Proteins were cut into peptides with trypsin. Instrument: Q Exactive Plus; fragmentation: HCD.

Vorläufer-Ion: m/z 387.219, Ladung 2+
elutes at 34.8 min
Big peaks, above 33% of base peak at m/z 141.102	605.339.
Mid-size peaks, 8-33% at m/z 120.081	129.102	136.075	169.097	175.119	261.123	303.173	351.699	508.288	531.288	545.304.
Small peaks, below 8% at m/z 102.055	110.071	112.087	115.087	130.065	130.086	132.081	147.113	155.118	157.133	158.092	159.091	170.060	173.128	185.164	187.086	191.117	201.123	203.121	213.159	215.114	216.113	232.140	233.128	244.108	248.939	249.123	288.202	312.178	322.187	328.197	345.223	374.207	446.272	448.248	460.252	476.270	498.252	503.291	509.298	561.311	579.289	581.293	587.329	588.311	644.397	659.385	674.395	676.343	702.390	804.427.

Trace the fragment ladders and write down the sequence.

The neutral mass of the precursor (m/z 387.219, 2+) is 772.423 Da.

y series (read from the C-terminus; start 19.018, water plus a proton):
y1 175.119: +156.101 = R
y2 232.140: +57.021 = G
y3 345.223: +113.083 = L/I
y4 508.288: +163.065 = Y
y5 605.339: +97.051 = P
y6 702.390: +97.051 = P
Subtracting the last y ion from MH+: 71.04 = A

The spectrum matches APPYLGR, whose calculated mass is 772.423 Da. Telling L from I takes more than these masses.

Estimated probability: 99%
Matched peaks:
175.119	y1 +R
232.140	y2 +G
345.223	y3 +L
508.288	y4 +Y
605.339	y5 +P
303.173	y5++
702.390	y6 +P
351.699	y6++
169.097	b2 +AP
158.092	y1-NH3
215.114	y2-NH3
328.197	y3-NH3
588.311	y5-NH3
141.102	a2
233.128	int. PY-CO
261.123	int. PY
374.207	int. PYL
112.087	immonium R-NH3
136.075	immonium Y